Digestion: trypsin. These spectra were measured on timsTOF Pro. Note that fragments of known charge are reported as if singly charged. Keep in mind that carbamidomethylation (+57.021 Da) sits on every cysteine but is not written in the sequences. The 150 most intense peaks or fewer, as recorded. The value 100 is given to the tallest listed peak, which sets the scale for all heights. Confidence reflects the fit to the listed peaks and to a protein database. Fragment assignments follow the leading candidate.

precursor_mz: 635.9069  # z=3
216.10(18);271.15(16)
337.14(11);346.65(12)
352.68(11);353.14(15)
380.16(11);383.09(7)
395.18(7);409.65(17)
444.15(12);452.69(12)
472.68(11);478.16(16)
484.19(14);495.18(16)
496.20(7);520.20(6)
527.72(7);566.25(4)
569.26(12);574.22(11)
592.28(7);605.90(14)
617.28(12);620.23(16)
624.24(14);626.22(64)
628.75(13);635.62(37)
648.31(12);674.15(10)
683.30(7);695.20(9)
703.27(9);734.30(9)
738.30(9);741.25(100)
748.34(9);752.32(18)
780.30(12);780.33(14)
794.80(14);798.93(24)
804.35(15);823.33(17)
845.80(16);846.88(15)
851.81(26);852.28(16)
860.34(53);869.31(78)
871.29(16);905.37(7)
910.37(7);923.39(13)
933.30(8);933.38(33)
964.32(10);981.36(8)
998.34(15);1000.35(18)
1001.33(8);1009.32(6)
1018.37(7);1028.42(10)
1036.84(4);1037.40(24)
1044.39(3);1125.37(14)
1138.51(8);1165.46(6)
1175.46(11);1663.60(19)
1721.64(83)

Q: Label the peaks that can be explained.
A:
- y(3), 495.18
- y(4), 626.22
- y(5), 741.25
- y(6), 869.31
- y(7), 998.34
- y(13)^2, 860.34
- b(7), 780.30
- b(9), 1037.40
- b(10), 1165.46
- y(3)-17, 478.16
- y(6)-17, 852.28
- y(11)-17^2, 794.80
- y(13)-17^2, 851.81
- b(10)-18^2, 574.22
- a(3), 216.10

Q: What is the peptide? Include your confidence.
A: DAGGRYCQEQDMCCR 99%

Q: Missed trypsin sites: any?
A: 1, located after R5.

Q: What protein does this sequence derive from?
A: Tubulointerstitial nephritis antigen-like (Tinagl1, Q99JR5), residues 41 to 55.

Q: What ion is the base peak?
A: m/z 741.25: y(5), the last 5 residues (DMCCR), charge 1+.